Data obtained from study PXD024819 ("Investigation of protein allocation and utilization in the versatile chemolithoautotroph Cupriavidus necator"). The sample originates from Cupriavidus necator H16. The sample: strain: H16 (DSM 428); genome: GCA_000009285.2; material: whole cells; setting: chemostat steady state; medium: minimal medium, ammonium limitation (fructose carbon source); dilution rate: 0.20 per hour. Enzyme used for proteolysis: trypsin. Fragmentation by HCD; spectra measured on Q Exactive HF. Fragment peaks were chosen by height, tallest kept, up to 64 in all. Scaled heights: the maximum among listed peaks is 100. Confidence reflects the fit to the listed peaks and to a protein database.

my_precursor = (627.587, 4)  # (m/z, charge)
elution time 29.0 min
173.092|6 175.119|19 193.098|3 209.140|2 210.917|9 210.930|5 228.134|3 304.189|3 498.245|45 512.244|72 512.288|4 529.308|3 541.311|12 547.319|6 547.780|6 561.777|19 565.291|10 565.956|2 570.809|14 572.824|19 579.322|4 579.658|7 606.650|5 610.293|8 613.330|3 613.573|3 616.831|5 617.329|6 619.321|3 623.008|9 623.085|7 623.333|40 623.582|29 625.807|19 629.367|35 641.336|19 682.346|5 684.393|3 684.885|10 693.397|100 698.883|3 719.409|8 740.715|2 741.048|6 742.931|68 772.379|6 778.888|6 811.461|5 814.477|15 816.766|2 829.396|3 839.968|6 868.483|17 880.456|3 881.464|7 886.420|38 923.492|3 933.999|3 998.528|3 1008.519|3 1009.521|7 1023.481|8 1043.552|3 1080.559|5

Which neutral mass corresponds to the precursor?
Neutral mass: 2506.319 Da; formula: (m/z − 1.00728) × 4.

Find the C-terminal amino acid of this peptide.
R (arginine).

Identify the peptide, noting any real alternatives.
RNIQEMGGHVQISSRPGLGTTIR (99%)

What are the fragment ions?
* 175.119 = y1
* 228.134 = int. NI
* 512.244 = b9^2
* 512.288 = b4
* 529.308 = y10^2
* 541.311 = y15^3
* 547.319 = y5
* 561.777 = b10^2
* 565.291 = b15^3
* 572.824 = y11^2
* 579.322 = y17^3
* 579.658 = y17^3 iso1
* 623.008 = y18^3
* 623.085 = prec-H2O^4
* 623.333 = prec-NH3^4
* 623.582 = prec-NH3^4 iso1
* 625.807 = b11^2
* 629.367 = y12^2
* 641.336 = b5
* 682.346 = b12^2
* 684.393 = y13-H2O^2
* 684.885 = y13-NH3^2
* 693.397 = y13^2
* 740.715 = b21^3
* 742.931 = y14^2
* 772.379 = b6
* 811.461 = y15^2
* 814.477 = y8
* 829.396 = b7
* 839.968 = y16^2
* 868.483 = y17^2
* 886.420 = b8
* 933.999 = y18^2
* 998.528 = y19^2
* 1009.521 = b19^2
* 1023.481 = b9